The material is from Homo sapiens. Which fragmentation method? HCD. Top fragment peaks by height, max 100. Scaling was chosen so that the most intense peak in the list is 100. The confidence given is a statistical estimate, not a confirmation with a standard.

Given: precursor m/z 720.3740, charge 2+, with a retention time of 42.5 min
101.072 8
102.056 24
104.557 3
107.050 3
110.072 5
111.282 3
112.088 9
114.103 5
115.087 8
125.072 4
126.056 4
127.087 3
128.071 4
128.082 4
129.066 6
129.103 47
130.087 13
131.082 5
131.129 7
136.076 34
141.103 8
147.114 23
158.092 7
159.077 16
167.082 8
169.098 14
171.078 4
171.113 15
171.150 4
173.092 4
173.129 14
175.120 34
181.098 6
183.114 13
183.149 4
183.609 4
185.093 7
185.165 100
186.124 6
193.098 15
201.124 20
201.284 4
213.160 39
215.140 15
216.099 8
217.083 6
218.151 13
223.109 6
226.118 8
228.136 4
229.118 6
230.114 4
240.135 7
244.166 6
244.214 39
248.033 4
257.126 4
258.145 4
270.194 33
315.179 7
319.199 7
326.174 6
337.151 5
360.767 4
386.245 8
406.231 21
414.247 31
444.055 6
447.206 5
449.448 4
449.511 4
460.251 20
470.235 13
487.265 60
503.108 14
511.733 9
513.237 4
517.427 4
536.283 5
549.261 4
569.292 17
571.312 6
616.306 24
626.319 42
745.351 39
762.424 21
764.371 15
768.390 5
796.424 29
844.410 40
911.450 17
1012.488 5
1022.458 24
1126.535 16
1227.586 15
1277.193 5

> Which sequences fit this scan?
IVTGGTDGIGYSTAK (0.99)

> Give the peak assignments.
129.103 is y1-H2O; 130.087 is y1-NH3; 136.076 is imm(Y); 147.114 is y1; 185.165 is a2; 201.124 is y2-NH3; 213.160 is b2; 216.099 is internal TGG; 218.151 is y2; 228.136 is internal GIG; 240.135 is internal VTG-H2O; 258.145 is internal VTG; 319.199 is y3; 406.231 is y4; 569.292 is y5; 626.319 is y6; 796.424 is y8; 911.450 is y9; 1012.488 is y10; 1126.535 is y12; 1227.586 is y13

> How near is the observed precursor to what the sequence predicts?
The computed m/z is 720.3725; the error is therefore +2.1 ppm.

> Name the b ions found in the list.
b2.

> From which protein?
Polyprenol dehydrogenase (DHRSX, Q8N5I4), residues 47 to 61.